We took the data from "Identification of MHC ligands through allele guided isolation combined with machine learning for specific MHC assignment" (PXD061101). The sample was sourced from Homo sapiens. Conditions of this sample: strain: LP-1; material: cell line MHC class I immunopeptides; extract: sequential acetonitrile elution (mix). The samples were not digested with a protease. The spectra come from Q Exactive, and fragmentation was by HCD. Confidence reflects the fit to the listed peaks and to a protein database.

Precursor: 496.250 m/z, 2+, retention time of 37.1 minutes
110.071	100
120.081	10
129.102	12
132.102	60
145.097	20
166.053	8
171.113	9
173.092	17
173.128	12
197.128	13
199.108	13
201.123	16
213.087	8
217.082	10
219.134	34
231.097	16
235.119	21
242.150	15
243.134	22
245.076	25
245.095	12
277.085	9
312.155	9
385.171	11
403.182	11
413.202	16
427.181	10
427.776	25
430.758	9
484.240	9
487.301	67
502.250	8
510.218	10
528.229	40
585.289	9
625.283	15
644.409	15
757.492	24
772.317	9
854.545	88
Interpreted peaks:
- 132.102: y1+ +L
- 173.092: b2+ +TA
- 403.182: b4+ +TE
- 502.250: b5+ +V
- 242.150: y2-H2O+
- 243.134: y2-NH3+
- 385.171: b4-H2O+
- 484.240: b5-H2O+
- 585.289: b6-H2O+
- 145.097: a2+
ID: TATEVTEQL (confident)
Theoretical neutral mass: 990.4870 Da; Explained intensity: 21%; Bond coverage: 4 of 8; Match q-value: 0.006; Organism: Homo sapiens; Residues whose order the peaks leave open: T1-A2, T3-E4, T6-Q8